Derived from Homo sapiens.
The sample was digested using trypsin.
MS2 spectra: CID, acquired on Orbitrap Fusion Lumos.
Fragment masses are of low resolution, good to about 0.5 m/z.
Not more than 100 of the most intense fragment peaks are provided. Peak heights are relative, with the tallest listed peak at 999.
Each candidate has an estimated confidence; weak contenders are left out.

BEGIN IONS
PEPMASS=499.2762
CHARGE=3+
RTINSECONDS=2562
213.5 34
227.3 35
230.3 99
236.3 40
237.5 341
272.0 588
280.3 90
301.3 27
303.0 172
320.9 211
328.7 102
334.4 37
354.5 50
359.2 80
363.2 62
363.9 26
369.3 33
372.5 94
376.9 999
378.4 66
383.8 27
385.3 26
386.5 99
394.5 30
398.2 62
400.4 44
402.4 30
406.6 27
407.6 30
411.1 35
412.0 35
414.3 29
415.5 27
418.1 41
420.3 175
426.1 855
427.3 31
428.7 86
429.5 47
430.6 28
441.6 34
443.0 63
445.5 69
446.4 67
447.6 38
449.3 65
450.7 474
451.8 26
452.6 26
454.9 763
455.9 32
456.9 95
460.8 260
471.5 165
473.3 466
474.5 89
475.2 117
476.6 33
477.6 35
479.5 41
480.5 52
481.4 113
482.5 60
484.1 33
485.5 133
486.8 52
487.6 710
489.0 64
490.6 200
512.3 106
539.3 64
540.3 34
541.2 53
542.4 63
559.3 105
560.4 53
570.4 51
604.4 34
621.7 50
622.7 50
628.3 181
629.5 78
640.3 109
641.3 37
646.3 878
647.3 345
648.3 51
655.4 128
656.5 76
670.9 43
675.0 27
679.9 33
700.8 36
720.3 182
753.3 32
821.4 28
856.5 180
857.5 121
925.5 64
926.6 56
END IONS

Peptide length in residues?
It has 9 residues.

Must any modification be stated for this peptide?
Yes, it is modified: a TMT 6/10/11-plex tag on the N-terminus, phosphorylation on S7 and a TMT 6/10/11-plex tag on K9.

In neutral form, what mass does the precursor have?
Neutral mass = 3 × (m/z − 1.00728) = 1494.807 Da.

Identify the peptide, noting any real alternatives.
1. [TMT6plex]-ELSSPIS[Phospho]PK[TMT6plex] - 0.99

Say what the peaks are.
y2	473.3
y2^2+	237.5
y3	640.3
y3^2+	320.9
y5^2+	426.1
b1	359.2
b3	559.3
b4	646.3
b5^2+	372.5
b6	856.5
b6^2+	428.7
y3-98	542.4
y4-98	655.4
b4-18	628.3
b7-98	925.5
y5-98^2+ or y4^2+	376.9
b7^2+ or b8-98^2+	512.3
b4-18 13C	629.5
y3 13C	641.3
b4 13C	647.3
b6 13C	857.5

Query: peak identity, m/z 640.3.
What appears at m/z 640.3 is y3, namely the last 3 residues (SPK), charge 1+.